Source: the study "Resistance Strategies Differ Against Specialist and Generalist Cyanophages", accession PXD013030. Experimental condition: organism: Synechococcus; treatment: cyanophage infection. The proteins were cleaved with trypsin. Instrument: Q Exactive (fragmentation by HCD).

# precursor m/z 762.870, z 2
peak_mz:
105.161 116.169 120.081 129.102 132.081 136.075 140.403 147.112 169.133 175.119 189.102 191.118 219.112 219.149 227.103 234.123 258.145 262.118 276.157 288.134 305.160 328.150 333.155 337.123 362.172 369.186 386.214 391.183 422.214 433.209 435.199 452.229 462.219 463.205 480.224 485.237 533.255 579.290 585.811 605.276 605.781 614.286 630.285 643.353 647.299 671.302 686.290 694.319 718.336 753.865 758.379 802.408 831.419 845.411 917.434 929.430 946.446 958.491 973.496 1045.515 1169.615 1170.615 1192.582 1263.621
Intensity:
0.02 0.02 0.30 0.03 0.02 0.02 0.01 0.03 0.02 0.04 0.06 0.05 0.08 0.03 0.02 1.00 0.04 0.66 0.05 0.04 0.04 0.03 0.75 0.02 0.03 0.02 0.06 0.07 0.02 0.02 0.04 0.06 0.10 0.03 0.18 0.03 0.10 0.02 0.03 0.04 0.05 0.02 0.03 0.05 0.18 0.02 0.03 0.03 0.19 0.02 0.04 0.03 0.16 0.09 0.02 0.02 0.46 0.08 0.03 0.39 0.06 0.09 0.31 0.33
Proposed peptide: [Carbamidomethyl]-GFAFVDLANAADEK, 0.70
Measured neutral mass: 1523.725 Da
Interpreted peaks: 120.081 (immonium F), 129.102 (y1-H2O), 147.112 (y1), 191.118 (int FA-CO), 219.112 (int FA), 234.123 (a2), 258.145 (y2-H2O), 262.118 (b2), 276.157 (y2), 305.160 (a3), 333.155 (b3), 362.172 (int FVD), 391.183 (y3), 433.209 (int AFVD), 452.229 (a4), 462.219 (y4), 480.224 (b4), 533.255 (y5), 579.290 (b5), 647.299 (y6), 694.319 (b6), 718.336 (y7), 753.865 (precursor-H2O^2), 831.419 (y8), 946.446 (y9), 1045.515 (y10), 1192.582 (y11), 1263.621 (y12)